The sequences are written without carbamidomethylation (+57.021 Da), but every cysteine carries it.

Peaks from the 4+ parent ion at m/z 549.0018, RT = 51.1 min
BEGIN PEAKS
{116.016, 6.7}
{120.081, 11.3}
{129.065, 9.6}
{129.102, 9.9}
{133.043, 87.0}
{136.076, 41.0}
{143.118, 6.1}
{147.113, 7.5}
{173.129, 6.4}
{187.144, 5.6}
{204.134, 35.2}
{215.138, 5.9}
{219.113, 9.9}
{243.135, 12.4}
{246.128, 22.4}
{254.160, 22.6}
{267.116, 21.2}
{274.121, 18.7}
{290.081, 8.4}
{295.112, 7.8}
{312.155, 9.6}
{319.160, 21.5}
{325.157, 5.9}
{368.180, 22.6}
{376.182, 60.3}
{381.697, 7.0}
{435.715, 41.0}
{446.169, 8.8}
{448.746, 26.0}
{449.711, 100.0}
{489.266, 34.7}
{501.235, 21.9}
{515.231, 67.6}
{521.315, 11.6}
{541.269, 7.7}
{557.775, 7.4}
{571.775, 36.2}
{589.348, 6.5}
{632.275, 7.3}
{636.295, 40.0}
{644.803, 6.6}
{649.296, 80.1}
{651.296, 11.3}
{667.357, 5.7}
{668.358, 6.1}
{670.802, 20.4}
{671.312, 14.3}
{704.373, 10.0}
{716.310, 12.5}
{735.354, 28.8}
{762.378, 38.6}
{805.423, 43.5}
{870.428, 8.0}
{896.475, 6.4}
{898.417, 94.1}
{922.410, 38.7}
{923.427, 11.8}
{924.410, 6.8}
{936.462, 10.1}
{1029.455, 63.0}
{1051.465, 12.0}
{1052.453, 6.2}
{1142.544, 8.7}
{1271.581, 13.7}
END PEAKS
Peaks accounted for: 449.71 b8++, 898.42 b8, 133.04 imm. C(cam), 649.30 y6, 515.23 b9++, 1029.46 b9, 376.18 y4, 136.08 imm. Y, 636.30 b11++, 922.41 y8, 762.38 y7, 571.78 b10++, 204.13 y2, 489.27 y5, 735.35 b7, 254.16 b2, 368.18 b7++, 246.13 internal CL-CO, 319.16 y3, 267.12 internal YM-CO, 274.12 internal CL, 1271.58 b11, 716.31 b12++, 243.14 internal LE, 129.10 y1-H2O, 446.17 internal CLGN[Deamidated], 1142.54 b10, 290.08 internal EC, 295.11 internal YM, 147.11 y1, 632.28 y6-NH3, 381.70 y7++, 215.14 internal LE-CO
Rank 1: RPHETGGYMLECLCLGN[Deamidated]GK (99%)
Modified residues: deamidation on N17; Calculated monoisotopic mass: 2191.9813 Da; Intensity explained: 74%; Cleavages seen: 13 of 18; Source protein: Fibronectin (Fn1, P04937); Location: 157-175; Organism: Rattus norvegicus; Order taken from the database: R1-P2, H3-G7

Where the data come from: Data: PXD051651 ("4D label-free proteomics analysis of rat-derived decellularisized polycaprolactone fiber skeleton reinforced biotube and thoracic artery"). Source organism: Rattus norvegicus. Proteolytic enzyme: trypsin. For these measurements the instrument was Orbitrap Fusion and fragmentation was done by HCD.